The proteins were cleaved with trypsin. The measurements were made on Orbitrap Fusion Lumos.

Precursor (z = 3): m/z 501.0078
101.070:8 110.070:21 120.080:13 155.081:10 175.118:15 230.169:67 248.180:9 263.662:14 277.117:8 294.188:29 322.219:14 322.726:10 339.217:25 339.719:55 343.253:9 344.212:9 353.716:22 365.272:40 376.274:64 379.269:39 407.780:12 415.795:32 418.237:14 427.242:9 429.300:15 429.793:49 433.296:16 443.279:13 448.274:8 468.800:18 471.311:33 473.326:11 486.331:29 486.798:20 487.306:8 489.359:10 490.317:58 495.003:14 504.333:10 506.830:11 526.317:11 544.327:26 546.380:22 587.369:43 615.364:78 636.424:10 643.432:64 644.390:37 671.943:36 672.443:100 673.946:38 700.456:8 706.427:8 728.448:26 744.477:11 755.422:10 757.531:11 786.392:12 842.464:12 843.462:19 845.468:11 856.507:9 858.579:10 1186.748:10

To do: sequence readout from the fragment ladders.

The neutral mass is 1500.002 Da for the 3+ precursor at m/z 501.0078.

y-ion ladder, read starting at the C-terminus, from H2O plus a proton (19.018):
y1 376.274: +357.256 = K(+229.16)
y2 489.359: +113.085 = L/I
y3 546.380: +57.021 = G
y4 643.432: +97.052 = P
y5 744.477: +101.045 = T
From the last y ion to the whole peptide (MH+): 756.53 = an unassigned stretch

b series, N-terminal end first, starting from the mass of a proton (1.007):
b? 757.531: +756.524 = an unassigned stretch
b? 858.579: +101.048 = T

That gives <gap 756.524>TPGLK[TMT6plex]; these steps do not settle the rest. I and L are not distinguished.

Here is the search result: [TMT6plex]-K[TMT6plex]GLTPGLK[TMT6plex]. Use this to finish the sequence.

756.524 Da is [TMT6plex]-K[TMT6plex]GL, whose residues add up to 756.526.
Peptide mass: 1500.001 Da (calculated).

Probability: 0.99
Labelled peaks: tag ion = 230.169; y4++ = 322.219; b2++ = 322.726; y1+ = 376.274; b3++ = 379.269; b4++ = 429.793; y2+ = 489.359; parent-H2O+++ = 495.003; b6++ = 506.830; y3+ = 546.380; y4+ = 643.432; y5+ = 744.477; b3+ = 757.531; b4+ = 858.579